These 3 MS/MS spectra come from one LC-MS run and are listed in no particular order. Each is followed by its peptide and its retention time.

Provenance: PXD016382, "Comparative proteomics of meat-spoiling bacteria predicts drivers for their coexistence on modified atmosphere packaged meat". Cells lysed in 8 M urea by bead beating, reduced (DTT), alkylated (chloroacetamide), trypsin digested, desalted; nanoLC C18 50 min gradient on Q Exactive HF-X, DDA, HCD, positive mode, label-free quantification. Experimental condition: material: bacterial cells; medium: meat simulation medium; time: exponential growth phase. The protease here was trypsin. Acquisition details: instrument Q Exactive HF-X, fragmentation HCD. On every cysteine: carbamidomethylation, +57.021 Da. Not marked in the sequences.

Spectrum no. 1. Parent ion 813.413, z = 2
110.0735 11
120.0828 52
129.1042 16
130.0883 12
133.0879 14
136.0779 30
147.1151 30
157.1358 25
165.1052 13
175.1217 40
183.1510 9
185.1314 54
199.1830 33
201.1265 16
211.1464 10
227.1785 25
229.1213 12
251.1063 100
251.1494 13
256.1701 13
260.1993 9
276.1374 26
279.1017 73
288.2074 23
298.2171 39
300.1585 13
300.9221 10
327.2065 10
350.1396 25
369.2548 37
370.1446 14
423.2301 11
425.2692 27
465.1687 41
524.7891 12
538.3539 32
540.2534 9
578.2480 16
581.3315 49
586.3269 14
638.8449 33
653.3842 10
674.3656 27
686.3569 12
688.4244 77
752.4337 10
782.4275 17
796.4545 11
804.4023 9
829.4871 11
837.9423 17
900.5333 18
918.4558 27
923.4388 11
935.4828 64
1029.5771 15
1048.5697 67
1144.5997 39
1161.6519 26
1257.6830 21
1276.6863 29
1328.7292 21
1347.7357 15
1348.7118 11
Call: DYADLLH[+15.9949]EDLHIR
Chance of being right: 0.90
Also possible: -
Peak labels:
- a_2, 251.1063
- b_2, 279.1017
- y_8, 1048.5697
- y_7, 935.4828
- y_9++, 581.3315
- b_4, 465.1687
- y_1, 175.1217
- LL-CO internal, 199.1830
- y_10++, 638.8449
- y_4, 538.3539
- immonium Y, 136.0779
- y_10, 1276.6863
- y_11++, 674.3656
- y_7-NH3, 918.4558
- y_3, 425.2692
- y_9, 1161.6519
- b_3, 350.1396
- LL internal, 227.1785
- y_2, 288.2074
- y_6, 782.4275
- DL-CO internal, 201.1265
- ADL internal, 300.1585
- y_8++, 524.7891
- DL internal, 229.1213
- immonium H, 110.0735
- y_5, 653.3842
- p-H2O++, 804.4023
RT: 55.7 min

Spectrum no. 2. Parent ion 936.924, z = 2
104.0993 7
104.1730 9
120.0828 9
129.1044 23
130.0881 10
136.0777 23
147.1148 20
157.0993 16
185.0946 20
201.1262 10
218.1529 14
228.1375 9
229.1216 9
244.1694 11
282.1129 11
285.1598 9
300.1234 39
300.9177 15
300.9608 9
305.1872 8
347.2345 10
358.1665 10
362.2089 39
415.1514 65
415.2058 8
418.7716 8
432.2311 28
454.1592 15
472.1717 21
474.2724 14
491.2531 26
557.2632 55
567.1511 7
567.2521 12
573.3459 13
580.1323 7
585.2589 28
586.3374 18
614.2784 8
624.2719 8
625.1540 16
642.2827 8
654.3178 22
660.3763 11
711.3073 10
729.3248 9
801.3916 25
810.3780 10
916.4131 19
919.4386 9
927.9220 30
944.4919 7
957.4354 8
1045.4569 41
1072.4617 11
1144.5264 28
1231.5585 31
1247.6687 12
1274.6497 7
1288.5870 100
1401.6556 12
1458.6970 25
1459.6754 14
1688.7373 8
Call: PSDDGLGSVEDFYEGSAK
Chance of being right: 0.99
Also possible: -
Peak labels:
- y_12, 1288.5870
- b_4, 415.1514
- a_6, 557.2632
- y_9, 1045.4569
- b_3, 300.1234
- y_4, 362.2089
- y_11, 1231.5585
- p-H2O++, 927.9220
- y_10, 1144.5264
- b_6, 585.2589
- y_5, 491.2531
- y_14, 1458.6970
- y_7, 801.3916
- immonium Y, 136.0777
- y_1-H2O, 129.1044
- y_6, 654.3178
- b_5, 472.1717
- b_2, 185.0946
- y_1, 147.1148
- y_8, 916.4131
- a_2, 157.0993
- b_5-H2O, 454.1592
- y_2, 218.1529
- b_6-H2O, 567.2521
- b_11, 1072.4617
- b_3-H2O, 282.1129
- b_8-H2O, 711.3073
- y_1-NH3, 130.0881
- b_9-H2O, 810.3780
- y_2-NH3, 201.1262
- GLG internal, 228.1375
- immonium F, 120.0828
- VE internal, 229.1216
- y_16, 1688.7373
- b_7, 642.2827
- b_7-H2O, 624.2719
- b_10, 957.4354
- y_3, 305.1872
RT: 51.0 min

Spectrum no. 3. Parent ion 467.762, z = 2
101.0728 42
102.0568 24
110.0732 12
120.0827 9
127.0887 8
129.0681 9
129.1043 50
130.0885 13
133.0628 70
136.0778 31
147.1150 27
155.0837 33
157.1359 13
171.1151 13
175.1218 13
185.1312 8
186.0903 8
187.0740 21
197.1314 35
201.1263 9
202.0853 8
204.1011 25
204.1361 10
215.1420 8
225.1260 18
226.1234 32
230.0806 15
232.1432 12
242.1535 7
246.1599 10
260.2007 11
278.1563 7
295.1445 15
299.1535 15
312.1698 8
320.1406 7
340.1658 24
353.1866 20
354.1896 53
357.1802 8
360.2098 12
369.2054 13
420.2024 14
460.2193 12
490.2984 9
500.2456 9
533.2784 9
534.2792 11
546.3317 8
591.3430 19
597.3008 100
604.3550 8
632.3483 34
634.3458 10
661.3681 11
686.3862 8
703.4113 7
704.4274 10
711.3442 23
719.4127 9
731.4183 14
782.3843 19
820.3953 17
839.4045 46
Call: KFDAAVVAN
Chance of being right: 0.99
Also possible: -
Peak labels:
- y_1, 133.0628
- b_6, 632.3483
- y_2, 204.1011
- y_2-NH3, 187.0740
- b_7, 731.4183
- b_5, 533.2784
- immonium F, 120.0827
- y_2-H2O, 186.0903
- a_6, 604.3550
RT: 35.3 min